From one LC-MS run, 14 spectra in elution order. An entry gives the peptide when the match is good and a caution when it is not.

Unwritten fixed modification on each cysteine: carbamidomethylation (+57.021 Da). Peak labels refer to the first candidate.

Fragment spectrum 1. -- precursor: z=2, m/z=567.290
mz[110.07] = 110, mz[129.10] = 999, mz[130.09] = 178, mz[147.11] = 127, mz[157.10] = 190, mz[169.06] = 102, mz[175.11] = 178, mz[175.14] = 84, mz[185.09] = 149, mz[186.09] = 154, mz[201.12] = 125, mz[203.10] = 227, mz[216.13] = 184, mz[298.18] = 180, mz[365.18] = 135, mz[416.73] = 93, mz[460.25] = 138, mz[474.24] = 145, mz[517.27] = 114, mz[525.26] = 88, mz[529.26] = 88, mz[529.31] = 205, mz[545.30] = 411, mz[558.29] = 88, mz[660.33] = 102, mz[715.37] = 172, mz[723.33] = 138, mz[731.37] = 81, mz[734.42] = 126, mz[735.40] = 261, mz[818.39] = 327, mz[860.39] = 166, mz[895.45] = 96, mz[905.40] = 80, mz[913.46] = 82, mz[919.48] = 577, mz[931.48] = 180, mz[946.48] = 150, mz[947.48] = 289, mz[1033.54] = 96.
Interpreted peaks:
y1	147.11
y4	545.30
y5	660.33
y6	731.37
y7	818.39
y8	931.48
b2	203.10
y1-H2O	129.10
y1-NH3	130.09
b2-H2O	185.09
b3-H2O	298.18
a2	175.11
precursor-H2O++	558.29
Proposed sequence: TTLSADP(ox)ERK
How sure: 0.70
Could also be: anything else, 0.30

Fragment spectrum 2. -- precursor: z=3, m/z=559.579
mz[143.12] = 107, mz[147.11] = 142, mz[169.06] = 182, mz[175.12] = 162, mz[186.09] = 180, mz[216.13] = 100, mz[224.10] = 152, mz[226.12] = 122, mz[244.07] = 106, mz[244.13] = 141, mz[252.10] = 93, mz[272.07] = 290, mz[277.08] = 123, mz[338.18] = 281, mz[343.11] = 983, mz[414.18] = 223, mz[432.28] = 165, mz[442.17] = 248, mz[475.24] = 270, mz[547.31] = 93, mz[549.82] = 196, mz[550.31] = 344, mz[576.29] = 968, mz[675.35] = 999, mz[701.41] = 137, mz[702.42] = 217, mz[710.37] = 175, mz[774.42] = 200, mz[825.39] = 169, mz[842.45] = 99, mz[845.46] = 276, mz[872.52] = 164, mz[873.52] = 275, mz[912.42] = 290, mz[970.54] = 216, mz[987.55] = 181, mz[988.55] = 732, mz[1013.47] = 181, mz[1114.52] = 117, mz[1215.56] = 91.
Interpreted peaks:
y1	147.11
y3	432.28
y4	547.31
y5	710.37
y6	825.39
y7	912.42
y8	1013.47
y9	1114.52
y10	1215.56
b2	186.09
b2-NH3	169.06
Proposed sequence: GQM(ox)ETTTSDYDK(me2)EK
How sure: 0.85
Could also be: anything else, 0.15

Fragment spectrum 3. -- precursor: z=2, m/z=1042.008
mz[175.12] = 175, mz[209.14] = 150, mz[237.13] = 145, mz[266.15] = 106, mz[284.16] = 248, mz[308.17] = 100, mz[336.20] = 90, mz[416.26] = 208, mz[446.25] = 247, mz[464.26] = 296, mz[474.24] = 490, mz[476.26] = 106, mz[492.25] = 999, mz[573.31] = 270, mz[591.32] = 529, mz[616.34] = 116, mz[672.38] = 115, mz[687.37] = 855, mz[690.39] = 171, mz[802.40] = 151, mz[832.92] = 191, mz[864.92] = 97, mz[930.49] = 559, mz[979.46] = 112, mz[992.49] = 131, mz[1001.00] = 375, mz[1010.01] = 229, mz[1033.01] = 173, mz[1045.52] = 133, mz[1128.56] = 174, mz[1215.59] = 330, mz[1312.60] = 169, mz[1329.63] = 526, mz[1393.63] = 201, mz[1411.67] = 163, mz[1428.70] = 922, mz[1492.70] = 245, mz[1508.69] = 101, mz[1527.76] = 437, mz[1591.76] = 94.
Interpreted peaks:
y1	175.12
y3	416.26
y5	616.34
y6	687.37
y7	802.40
y8	930.49
y9	1045.52
y12	1393.63
y13	1492.70
y14	1591.76
y15++	864.92
b3	284.16
b5	492.25
b6	591.32
b7	690.39
y10-CH4SO	1128.56
y11-CH4SO	1215.59
y12-CH4SO	1329.63
y13-CH4SO	1428.70
y14-CH4SO	1527.76
y15-CH4SO++	832.92
b3-H2O	266.15
b5-H2O	474.24
b6-H2O	573.31
b7-H2O	672.38
a5	464.26
precursor-CH4SO++	1010.01
precursor-H2O++	1033.01
int(HV-CO)	209.14
int(HV)	237.13
int(AHV)	308.17
int(HVV)	336.20
Proposed sequence: (ac)-LGAAHVVNSM(ox)DKDAAEQIR
How sure: 0.85
Could also be: anything else, 0.15

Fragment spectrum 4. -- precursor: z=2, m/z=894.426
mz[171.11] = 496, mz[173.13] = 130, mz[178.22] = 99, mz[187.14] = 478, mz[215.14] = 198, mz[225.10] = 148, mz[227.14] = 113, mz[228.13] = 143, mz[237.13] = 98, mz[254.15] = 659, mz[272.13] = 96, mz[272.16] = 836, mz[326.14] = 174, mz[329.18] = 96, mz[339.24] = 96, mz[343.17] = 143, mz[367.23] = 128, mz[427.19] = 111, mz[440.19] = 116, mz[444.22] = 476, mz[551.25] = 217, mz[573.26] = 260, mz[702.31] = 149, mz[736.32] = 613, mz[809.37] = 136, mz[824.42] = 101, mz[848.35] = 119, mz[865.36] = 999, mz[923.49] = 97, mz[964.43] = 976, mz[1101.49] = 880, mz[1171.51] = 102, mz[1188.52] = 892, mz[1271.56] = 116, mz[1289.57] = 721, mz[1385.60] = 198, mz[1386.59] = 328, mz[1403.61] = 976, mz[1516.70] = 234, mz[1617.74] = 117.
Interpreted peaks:
y2	272.13
y3	343.17
y4	444.22
y5	573.26
y6	736.32
y7	865.36
y8	964.43
y9	1101.49
y9++	551.25
y10	1188.52
y11	1289.57
y12	1403.61
y12++	702.31
y13	1516.70
y14	1617.74
y14++	809.37
b2	171.11
b3	272.16
b8	824.42
b9	923.49
y3-NH3	326.14
y4-NH3	427.19
y11-H2O	1271.56
y12-H2O	1385.60
y12-NH3	1386.59
b3-H2O	254.15
b4-H2O	367.23
int(IT-CO)	187.14
int(IT)	215.14
int(SH)	225.10
int(IN)	228.13
int(HV)	237.13
int(TIN)	329.18
int(NTSH)	440.19
Proposed sequence: GITINTSHVEYETAN(-nh3)R
How sure: 0.70
Could also be: anything else, 0.30

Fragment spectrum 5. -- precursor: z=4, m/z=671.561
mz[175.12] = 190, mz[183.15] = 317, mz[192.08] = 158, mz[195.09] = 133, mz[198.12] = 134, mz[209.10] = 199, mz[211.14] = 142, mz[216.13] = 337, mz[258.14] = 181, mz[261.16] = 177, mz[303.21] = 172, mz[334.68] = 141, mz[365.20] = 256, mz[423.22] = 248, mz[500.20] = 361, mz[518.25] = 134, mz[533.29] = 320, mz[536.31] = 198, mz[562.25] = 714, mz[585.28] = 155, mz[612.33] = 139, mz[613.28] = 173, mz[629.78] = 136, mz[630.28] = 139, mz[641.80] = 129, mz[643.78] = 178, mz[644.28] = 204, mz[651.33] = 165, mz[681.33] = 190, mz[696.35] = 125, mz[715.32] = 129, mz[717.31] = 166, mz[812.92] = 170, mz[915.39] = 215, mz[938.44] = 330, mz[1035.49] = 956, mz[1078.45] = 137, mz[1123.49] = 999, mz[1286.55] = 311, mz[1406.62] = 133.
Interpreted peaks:
y3	423.22
y4	536.31
y5	651.33
y8	938.44
y9	1035.49
y9++	518.25
b2	209.10
b3	365.20
b5	533.29
b6	696.35
b11	1123.49
b11++	562.25
b12	1286.55
b12++	643.78
b13++	717.31
y2-H2O	258.14
int(SK-H2O)	198.12
int(SK)	216.13
int(IF)	261.16
int(PSAED)	500.20
int(PSAEDI)	613.28
b12++ isotope	644.28
Proposed sequence: AHRPAYGTD(-h2o)GDYFSKPSAEDIFEK
How sure: 0.35
Could also be: AHRPAYGTDGD(-h2o)YFSKPSAEDIFEK, 0.35; AHRPAYGT(-h2o)DGDYFSKPSAEDIFEK, 0.20

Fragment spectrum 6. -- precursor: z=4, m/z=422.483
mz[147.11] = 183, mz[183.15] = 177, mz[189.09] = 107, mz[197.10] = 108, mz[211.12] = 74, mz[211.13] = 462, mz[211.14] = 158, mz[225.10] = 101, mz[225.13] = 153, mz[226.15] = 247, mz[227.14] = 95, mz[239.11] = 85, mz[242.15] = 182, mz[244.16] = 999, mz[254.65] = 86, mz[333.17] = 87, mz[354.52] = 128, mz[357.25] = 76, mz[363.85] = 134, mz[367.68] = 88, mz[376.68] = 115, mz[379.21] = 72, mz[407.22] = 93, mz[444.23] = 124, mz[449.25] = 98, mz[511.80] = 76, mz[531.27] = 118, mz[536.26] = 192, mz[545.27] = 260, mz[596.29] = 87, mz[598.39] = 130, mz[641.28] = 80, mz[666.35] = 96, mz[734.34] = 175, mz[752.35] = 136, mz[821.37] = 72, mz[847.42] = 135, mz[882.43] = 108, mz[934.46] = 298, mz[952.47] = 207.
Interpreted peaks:
y1	147.11
y2	244.16
y3	357.25
y5	598.39
y9++	511.80
b2	211.14
b4	449.25
b4++	225.13
b6++	333.17
b7	752.35
b7++	376.68
b9	952.47
b10++	545.27
b10+++	363.85
b12+++	444.23
y2-H2O	226.15
y2-NH3	227.14
b7-H2O	734.34
b7-H2O++	367.68
b8-H2O	847.42
b9-H2O	934.46
b10-H2O++	536.26
a2	183.15
int(HS-CO)	197.10
int(TH-CO)	211.12
int(HS)	225.10
int(TH)	239.11
int(LQ)	242.15
int(HLQ)	379.21
Proposed sequence: (+26)-IATHSESLSHLQIPK
How sure: 0.80
Could also be: anything else, 0.20

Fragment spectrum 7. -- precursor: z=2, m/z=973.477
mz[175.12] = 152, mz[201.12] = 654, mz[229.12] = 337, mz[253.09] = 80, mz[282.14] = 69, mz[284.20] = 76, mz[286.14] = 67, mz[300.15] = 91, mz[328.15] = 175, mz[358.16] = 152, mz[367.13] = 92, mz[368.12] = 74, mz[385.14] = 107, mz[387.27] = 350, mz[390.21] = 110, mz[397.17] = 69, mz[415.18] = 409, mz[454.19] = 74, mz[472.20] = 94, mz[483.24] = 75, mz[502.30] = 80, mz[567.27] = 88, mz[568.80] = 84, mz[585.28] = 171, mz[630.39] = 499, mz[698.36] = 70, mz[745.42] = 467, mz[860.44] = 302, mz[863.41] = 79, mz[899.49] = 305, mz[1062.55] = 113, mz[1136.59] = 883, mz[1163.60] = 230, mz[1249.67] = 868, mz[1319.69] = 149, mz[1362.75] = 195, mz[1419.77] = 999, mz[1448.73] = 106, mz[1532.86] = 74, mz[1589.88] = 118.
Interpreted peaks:
y1	175.12
y3	390.21
y8	899.49
y9	1062.55
y10	1163.60
y12	1319.69
y13	1448.73
b4	385.14
b2-H2O	253.09
b4-H2O	367.13
b4-NH3	368.12
Proposed sequence: (ac)-NNGGIEGVTYPILADTNR
How sure: 0.30
Could also be: anything else, 0.70

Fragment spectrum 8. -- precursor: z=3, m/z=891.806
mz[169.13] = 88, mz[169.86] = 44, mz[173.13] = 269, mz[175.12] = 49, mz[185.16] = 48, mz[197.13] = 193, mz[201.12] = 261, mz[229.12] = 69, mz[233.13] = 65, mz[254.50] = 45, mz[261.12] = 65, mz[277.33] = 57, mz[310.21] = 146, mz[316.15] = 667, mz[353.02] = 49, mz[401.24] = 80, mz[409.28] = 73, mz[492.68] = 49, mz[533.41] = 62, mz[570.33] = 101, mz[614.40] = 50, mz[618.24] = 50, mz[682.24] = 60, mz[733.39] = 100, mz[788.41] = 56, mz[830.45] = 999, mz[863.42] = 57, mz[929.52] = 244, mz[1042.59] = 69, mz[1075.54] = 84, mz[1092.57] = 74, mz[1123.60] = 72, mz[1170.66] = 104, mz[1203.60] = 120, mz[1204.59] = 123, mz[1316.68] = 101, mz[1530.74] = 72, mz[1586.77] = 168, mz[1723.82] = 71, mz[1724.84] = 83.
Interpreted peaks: no assignments
Proposed sequence: unassigned

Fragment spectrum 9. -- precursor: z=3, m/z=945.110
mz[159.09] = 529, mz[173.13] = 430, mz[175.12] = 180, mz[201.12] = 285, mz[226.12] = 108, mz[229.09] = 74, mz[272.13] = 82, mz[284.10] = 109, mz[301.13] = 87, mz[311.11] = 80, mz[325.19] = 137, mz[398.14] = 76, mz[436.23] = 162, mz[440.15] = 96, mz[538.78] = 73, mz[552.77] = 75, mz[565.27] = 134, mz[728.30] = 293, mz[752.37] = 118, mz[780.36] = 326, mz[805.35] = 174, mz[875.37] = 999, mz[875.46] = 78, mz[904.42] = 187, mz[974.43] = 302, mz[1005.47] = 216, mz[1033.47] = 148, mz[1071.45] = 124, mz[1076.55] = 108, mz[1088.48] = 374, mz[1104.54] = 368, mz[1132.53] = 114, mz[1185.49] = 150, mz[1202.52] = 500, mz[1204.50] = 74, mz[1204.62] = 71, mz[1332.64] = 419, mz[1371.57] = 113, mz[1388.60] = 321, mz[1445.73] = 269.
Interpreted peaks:
y1	175.12
y3	436.23
y4	565.27
y5	728.30
y6	875.37
y7	974.43
y8	1088.48
y9	1202.52
y10	1388.60
b2	201.12
b7	780.36
b9	1005.47
b10	1104.54
b10++	552.77
b12	1332.64
b13	1445.73
y2-NH3	272.13
y8-NH3	1071.45
y9-NH3	1185.49
y10-NH3	1371.57
a2	173.13
a7	752.37
a10	1076.55
int(PQ)	226.12
int(NN)	229.09
int(WN)	301.13
int(FM(diox))	311.11
int(PQV)	325.19
int(FM(diox)E)	440.15
Imm-W	159.09
Proposed sequence: SLVNNDHPQVVEIWNNVFM(diox)EFNR
How sure: 0.90
Could also be: none

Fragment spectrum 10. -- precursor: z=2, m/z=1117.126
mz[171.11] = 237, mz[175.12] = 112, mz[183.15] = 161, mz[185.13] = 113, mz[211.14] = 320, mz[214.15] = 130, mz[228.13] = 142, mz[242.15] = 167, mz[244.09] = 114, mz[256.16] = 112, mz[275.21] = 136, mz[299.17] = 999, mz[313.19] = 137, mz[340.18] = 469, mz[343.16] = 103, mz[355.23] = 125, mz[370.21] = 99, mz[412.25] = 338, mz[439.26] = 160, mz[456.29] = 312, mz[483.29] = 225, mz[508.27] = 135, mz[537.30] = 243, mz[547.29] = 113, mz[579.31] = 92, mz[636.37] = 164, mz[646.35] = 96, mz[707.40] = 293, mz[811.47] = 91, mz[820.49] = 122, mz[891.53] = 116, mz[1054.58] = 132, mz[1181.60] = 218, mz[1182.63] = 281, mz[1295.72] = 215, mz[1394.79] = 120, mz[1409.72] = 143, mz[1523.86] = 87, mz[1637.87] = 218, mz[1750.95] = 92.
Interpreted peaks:
y2	275.21
y4	537.30
y5	636.37
y6	707.40
y7	820.49
y8	891.53
y9	1054.58
y11	1182.63
y12	1295.72
y13	1394.79
y15	1637.87
y16	1750.95
b2	171.11
b3	299.17
b4	412.25
b5	483.29
int(IA)	185.13
int(QI-CO)	214.15
int(VQ)	228.13
int(QI)	242.15
int(NQ(deam))	244.09
int(AIA)	256.16
int(QIA)	313.19
int(NQ(deam)V)	343.16
int(AIAV)	355.23
Proposed sequence: AVQIALNQ(deam)VLGAYAIAVFDKK
How sure: 0.55
Could also be: AVQIALN(deam)QVLGAYAIAVFDKK, 0.40

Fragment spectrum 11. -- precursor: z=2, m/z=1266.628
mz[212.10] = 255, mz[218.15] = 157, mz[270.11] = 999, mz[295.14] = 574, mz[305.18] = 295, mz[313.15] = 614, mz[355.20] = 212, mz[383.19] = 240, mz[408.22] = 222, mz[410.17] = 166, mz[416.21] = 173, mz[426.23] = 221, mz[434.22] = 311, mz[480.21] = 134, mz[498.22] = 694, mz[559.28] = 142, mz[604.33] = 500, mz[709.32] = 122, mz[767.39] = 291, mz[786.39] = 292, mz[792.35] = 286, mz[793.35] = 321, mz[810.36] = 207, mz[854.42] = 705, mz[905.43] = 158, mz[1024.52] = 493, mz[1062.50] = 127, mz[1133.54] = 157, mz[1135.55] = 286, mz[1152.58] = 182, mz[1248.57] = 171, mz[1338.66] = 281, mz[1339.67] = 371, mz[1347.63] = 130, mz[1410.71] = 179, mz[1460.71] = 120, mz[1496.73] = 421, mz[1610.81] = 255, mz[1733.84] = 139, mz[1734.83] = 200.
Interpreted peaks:
y2	218.15
y3	305.18
y4	434.22
y6	604.33
y7	767.39
y8	854.42
y10	1024.52
y11	1152.58
y12	1338.66
y14	1496.73
b3	270.11
b4	383.19
b5	498.22
b7	709.32
b8	810.36
y4-H2O	416.21
y11-NH3	1135.55
b5-H2O	480.21
b8-H2O	792.35
b9-H2O	905.43
a4	355.20
int(PN)	212.10
int(PNT-H2O)	295.14
int(PNT)	313.15
int(PNTL)	426.23
y12 isotope	1339.67
Proposed sequence: (+26)-GGEIDPNTLISAWQGISYGIESAK
How sure: 0.90
Could also be: none

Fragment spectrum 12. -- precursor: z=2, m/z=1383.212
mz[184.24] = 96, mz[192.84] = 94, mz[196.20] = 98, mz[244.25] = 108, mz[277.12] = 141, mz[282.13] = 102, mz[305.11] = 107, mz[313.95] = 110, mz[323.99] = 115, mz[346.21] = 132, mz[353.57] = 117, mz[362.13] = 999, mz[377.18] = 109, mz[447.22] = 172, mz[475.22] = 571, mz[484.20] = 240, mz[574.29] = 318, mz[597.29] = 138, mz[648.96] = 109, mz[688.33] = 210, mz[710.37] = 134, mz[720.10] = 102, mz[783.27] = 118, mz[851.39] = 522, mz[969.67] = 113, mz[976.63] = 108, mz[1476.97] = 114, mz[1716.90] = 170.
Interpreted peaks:
y3	346.21
y15	1716.90
b2	305.11
b3	362.13
b4	475.22
b5	574.29
b6	688.33
b7	851.39
a2	277.12
a4	447.22
int(VNY)	377.18
int(PQEE)	484.20
int(PQEEL)	597.29
int(PQEELL)	710.37
Proposed sequence: (+26)-DYGLVNYVVPQEELLSFTNVIAQK
How sure: 0.40
Could also be: anything else, 0.60

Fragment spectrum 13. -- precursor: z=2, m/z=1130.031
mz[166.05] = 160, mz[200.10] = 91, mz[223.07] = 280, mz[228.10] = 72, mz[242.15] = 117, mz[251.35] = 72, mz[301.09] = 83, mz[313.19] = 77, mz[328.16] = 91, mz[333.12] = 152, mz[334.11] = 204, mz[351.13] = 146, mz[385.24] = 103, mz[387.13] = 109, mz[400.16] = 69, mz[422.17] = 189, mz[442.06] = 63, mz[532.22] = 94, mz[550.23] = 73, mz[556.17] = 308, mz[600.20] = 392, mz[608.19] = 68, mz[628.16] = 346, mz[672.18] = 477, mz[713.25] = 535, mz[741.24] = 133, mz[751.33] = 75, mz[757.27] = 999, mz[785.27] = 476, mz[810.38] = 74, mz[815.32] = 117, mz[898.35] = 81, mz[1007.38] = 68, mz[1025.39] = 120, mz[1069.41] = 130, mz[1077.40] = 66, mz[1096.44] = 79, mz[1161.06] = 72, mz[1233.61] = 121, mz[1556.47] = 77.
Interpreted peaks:
y1	166.05
y2	223.07
y3	351.13
y4	422.17
y5	550.23
b6	672.18
b7	785.27
b8	898.35
y3-H2O	333.12
y3-NH3	334.11
b3-H2O	301.09
b4-H2O	400.16
a7	757.27
int(AIQ)	313.19
int(QAQ)	328.16
int(VITA)	385.24
Proposed sequence: GCTVDDIINTVVITAIQAQGM(ox) with an aluminium ion in place of three protons (+23.958 Da) (unlocalised)
How sure: 0.40
Could also be: anything else, 0.60

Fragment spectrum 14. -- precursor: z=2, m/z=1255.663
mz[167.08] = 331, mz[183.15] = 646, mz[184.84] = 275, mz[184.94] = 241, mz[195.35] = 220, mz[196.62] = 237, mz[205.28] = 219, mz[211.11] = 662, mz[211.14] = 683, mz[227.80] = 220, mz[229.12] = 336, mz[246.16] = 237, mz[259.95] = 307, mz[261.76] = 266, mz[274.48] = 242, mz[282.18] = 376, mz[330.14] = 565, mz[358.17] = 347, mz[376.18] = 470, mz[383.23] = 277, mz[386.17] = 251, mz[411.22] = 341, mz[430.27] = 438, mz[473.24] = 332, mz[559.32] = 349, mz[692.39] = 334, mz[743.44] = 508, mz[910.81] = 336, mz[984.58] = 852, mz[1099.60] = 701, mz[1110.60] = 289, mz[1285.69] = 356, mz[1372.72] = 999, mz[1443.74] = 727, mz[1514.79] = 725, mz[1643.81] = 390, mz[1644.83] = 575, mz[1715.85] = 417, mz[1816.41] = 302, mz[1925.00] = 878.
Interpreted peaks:
y2	246.16
y4	430.27
y5	559.32
y7	743.44
y9	984.58
y10	1099.60
y11	1285.69
y12	1372.72
y13	1443.74
y14	1514.79
y15	1643.81
y18	1925.00
b2	229.12
b3	376.18
b4	473.24
b2-H2O	211.11
b3-H2O	358.17
int(PL-CO)	183.15
int(PL)	211.14
int(PLA)	282.18
int(PLAE)	411.22
y15 isotope	1644.83
Proposed sequence: (+26)-TTFPLPLAEAASWDLQAIELAAR
How sure: 0.85
Could also be: anything else, 0.15

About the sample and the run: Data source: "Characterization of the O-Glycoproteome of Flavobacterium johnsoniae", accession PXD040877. The sample under study is from Flavobacterium johnsoniae UW101. Sample conditions: strain: UW101; material: soluble fraction; extract: SDS-PAGE gel bands, trypsin digest. Protein cleavage by trypsin. Instrument | Orbitrap Fusion Lumos.